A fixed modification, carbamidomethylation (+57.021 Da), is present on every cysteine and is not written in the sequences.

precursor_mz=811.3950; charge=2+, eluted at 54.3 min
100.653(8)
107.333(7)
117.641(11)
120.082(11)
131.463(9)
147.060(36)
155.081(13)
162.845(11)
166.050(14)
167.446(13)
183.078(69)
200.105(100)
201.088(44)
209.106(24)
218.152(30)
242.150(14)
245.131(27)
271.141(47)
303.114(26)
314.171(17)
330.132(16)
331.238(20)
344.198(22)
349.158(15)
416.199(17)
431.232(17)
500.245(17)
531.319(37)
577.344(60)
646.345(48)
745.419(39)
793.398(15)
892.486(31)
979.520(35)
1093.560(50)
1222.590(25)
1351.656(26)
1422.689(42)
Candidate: AQAEQ(+0.98)NSFVDAELAK
Probability correct: 98%
Lower-ranked matches: nothing close
Modifications: deamidation on Q5 | Elemental formula: C69H108N18O27 | Theoretical neutral mass: 1620.7631 Da | Matched intensity: 61% | Bonds covered: 10 of 14 | Neutral mass: 1620.775 Da | Order taken from the database: A1-Q2, E4-Q5, A11-E12, A14-K15
Annotation: {"y2": 218.152, "y3": 331.238, "y5": 531.319, "y6": 646.345, "y7": 745.419, "y8": 892.486, "y9": 979.520, "y10": 1093.560, "y12": 1351.656, "y13": 1422.689, "b2": 200.105, "b3": 271.141, "b2-17": 183.078, "int(AE)": 201.088, "int(AEQ(+0.98))": 330.132, "immonium F": 120.082}

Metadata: The proteins had been digested by trypsin. MS instrument: Orbitrap Fusion Lumos | fragmentation: HCD.